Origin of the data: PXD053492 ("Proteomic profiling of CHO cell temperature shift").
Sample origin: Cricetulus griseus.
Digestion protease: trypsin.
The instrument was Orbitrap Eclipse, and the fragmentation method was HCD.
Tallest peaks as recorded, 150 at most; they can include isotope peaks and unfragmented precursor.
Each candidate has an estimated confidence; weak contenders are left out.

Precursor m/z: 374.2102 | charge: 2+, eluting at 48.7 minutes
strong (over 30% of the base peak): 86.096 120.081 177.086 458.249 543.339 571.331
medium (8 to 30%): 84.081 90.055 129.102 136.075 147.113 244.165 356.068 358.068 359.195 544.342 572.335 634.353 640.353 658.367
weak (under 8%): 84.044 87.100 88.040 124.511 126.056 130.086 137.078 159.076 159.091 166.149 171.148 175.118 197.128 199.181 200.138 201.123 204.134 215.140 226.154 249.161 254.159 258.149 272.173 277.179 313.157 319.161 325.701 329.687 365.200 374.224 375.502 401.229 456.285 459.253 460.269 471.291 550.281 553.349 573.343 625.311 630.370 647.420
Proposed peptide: RPFGISA (90%)
Mods: none
Explained intensity: 62%
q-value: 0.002
Precursor neutral mass: 746.406 Da
Stretches of unproven order: R1-P2
Fragment ions:
| m/z | ion |
|---|---|
| 86.10 | immonium L/I |
| 87.10 | immonium L/I isotope |
| 90.06 | y1 |
| 120.08 | immonium F |
| 159.08 | y2-H2O |
| 177.09 | y2 |
| 201.12 | IS internal |
| 254.16 | b2 |
| 329.69 | b6++ |
| 365.20 | precursor-H2O++ |
| 401.23 | b3 |
| 458.25 | b4 |
| 459.25 | b4 isotope |
| 543.34 | a5 |
| 544.34 | a5 isotope |
| 571.33 | b5 |
| 572.34 | b5 isotope |
| 573.34 | b5 2nd isotope |
| 630.37 | a6 |
| 640.35 | b6-H2O |
| 658.37 | b6 |